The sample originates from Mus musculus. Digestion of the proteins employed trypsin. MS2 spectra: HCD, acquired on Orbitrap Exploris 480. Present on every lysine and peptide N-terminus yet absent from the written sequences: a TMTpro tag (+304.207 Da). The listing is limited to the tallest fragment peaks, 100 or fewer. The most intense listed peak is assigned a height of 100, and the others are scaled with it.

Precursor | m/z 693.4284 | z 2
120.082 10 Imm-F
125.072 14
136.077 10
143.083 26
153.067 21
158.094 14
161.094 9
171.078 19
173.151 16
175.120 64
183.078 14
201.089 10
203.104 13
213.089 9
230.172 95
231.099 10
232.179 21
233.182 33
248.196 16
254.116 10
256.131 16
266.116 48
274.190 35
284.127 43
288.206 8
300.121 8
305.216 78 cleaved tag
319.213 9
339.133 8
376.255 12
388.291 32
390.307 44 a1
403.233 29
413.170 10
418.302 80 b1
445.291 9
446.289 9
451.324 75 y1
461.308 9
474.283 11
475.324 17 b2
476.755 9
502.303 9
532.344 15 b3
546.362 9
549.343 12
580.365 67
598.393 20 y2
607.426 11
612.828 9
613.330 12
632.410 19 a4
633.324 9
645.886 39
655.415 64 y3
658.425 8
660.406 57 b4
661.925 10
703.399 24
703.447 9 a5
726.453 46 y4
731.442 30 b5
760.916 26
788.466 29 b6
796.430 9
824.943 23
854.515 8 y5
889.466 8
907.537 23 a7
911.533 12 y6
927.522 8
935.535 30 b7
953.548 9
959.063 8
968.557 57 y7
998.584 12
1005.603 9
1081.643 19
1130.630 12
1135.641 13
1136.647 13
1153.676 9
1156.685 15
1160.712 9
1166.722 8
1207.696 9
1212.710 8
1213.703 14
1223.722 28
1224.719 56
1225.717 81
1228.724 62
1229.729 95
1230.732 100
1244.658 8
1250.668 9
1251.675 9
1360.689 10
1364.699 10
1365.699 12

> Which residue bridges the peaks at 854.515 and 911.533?
Subtraction gives 57.018, which matches the residue mass of glycine (G) (57.021).

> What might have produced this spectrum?
LGGQAGFK
Probability correct: 99%
Could also be: none in contention

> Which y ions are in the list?
y1, y2, y3, y4, y5, y6 and y7.